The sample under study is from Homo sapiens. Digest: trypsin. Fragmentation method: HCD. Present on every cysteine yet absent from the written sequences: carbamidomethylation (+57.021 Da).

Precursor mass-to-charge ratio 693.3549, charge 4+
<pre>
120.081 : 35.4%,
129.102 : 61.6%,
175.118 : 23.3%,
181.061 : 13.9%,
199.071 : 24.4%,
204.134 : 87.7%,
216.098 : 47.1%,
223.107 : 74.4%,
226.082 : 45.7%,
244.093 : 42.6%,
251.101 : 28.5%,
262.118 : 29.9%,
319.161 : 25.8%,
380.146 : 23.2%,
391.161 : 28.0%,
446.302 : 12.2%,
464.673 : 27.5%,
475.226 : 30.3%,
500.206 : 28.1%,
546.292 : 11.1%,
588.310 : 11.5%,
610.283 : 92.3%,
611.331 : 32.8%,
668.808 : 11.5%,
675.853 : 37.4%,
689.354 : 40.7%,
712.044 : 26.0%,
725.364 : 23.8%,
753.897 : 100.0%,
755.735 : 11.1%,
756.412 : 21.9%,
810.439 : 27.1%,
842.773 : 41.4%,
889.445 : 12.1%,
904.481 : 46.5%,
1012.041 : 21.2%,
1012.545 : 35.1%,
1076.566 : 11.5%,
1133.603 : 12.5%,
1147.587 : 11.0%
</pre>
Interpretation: NEFNLESKSTIGVEFATRSIQVDGK isolated at M+1
Probability: 0.90
Modifications: none | Elemental formula: C120H193N33O42 | Monoisotopic mass: 2768.3981 Da | Intensity explained: 59% | Backbone bonds with an ion: 13 of 24 | Neutral mass: 2769.390 Da (M+1 peak) | Stretches of unproven order: N1-E2, S7-K8, S9-T10, G12-V13, F15-I20, Q21-V22, G24-K25
Annotated peaks:
<pre>
120.081 : 35.4% [immonium F],
129.102 : 61.6% [y1-H2O],
175.118 : 23.3% [?],
181.061 : 13.9% [?],
199.071 : 24.4% [?],
204.134 : 87.7% [y2],
216.098 : 47.1% [a2],
223.107 : 74.4% [?],
226.082 : 45.7% [b2-H2O],
244.093 : 42.6% [b2],
251.101 : 28.5% [?],
262.118 : 29.9% [internal FN],
319.161 : 25.8% [y3],
380.146 : 23.2% [?],
391.161 : 28.0% [b3],
446.302 : 12.2% [?],
464.673 : 27.5% [?],
475.226 : 30.3% [?],
500.206 : 28.1% [?],
546.292 : 11.1% [y5],
588.310 : 11.5% [?],
610.283 : 92.3% [?],
611.331 : 32.8% [y11++],
668.808 : 11.5% [?],
675.853 : 37.4% [y12++],
689.354 : 40.7% [?],
712.044 : 26.0% [?],
725.364 : 23.8% [?],
753.897 : 100.0% [y14++],
755.735 : 11.1% [y21+++],
756.412 : 21.9% [?],
810.439 : 27.1% [y15++],
842.773 : 41.4% [y23+++],
889.445 : 12.1% [?],
904.481 : 46.5% [y17++],
1012.041 : 21.2% [y19++],
1012.545 : 35.1% [y19++ 13C],
1076.566 : 11.5% [y20++],
1133.603 : 12.5% [?],
1147.587 : 11.0% [?]
</pre>